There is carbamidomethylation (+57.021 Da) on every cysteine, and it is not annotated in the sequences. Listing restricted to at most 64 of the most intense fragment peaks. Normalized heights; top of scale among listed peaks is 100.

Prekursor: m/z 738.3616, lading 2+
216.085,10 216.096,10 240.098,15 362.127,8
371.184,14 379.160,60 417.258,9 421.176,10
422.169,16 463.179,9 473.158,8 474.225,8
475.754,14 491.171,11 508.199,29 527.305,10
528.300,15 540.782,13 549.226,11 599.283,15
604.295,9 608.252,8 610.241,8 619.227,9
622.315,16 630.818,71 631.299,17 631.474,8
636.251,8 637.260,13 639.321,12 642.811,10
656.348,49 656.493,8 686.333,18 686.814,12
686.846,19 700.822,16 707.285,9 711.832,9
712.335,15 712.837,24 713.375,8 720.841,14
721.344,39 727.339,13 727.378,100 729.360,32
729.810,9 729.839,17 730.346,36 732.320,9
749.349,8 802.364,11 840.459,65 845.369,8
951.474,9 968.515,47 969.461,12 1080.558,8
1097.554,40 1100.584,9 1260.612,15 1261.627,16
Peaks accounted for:
417.26: y3 +NRK
656.35: y5 +E[-18.0106]Q
727.38: y6 +A
840.46: y7 +L
968.52: y8 +Q
1097.55: y9 +E
1260.61: y10 +Y
630.82: y10^2+
216.10: b2 +SQ
379.16: b3 +Y
508.20: b4 +E
636.25: b5 +Q
749.35: b6 +L
639.32: y5-NH3
951.47: y8-NH3
475.75: y8-H2O^2+
1080.56: y9-NH3
540.78: y9-NH3^2+
622.32: y10-NH3^2+
686.33: y11-NH3^2+
362.13: b3-NH3
491.17: b4-NH3
619.23: b5-NH3
732.32: b6-NH3
802.36: b7-H2O
721.34: a6
729.36: precursor-H2O^2+
729.84: precursor-NH3^2+
240.10: int. E[-18.0106]Q
549.23: int. QYEQ
Peptide call: SQYEQLAE[-18.0106]QNRK
Confidence: more likely than not
Precursor neutral mass: 1474.709 Da

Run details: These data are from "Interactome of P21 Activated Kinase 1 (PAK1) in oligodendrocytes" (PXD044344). Species sampled: Rattus norvegicus. Sample conditions: material: primary oligodendrocyte culture cells; treatment: anti-PAK1 immunoprecipitation; time: 4 days in vitro; extract: PAK1 immunoprecipitate, in-gel trypsin digest. Proteolytic enzyme: trypsin. The measurements were made on timsTOF Pro.